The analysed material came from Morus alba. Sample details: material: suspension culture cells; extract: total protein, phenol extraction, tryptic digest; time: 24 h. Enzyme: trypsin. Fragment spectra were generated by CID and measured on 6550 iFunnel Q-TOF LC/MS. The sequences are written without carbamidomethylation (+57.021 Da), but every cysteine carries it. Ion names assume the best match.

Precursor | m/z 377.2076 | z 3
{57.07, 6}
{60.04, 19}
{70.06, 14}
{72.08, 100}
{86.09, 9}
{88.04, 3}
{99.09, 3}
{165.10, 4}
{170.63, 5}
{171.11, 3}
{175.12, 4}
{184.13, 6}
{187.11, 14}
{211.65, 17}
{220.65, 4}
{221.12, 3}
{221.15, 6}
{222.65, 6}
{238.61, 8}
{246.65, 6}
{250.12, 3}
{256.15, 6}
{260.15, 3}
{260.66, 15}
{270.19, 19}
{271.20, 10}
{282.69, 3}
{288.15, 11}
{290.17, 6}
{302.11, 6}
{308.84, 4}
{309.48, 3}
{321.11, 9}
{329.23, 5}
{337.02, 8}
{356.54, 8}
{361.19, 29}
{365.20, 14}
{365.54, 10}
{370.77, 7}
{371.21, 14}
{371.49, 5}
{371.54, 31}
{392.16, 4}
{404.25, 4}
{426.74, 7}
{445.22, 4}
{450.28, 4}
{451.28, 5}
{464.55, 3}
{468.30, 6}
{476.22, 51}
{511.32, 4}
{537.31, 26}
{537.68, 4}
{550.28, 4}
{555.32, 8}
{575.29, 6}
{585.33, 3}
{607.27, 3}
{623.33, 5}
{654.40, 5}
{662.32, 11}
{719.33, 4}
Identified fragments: 175.12 -> y1 | 361.19 -> y2 | 476.22 -> y3 | 238.61 -> y3²⁺ | 575.29 -> y4 | 288.15 -> y4²⁺ | 662.32 -> y5 | 270.19 -> b2 | 184.13 -> b3²⁺ | 468.30 -> b4 | 555.32 -> b5 | 654.40 -> b6 | 450.28 -> b4-H2O | 537.31 -> b5-H2O | 371.21 -> parent-H2O³⁺ | 371.54 -> parent-NH3³⁺ | 187.11 -> internal SV | 302.11 -> internal DW | 60.04 -> imm. S | 70.06 -> imm. P | 72.08 -> imm. V | 86.09 -> imm. L/I
Peptide call: RLPTSVDWR (0.99)
Modifications: none
Matched intensity: 63%
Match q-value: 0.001
From protein: Vignain (L484_018940, W9RJW0)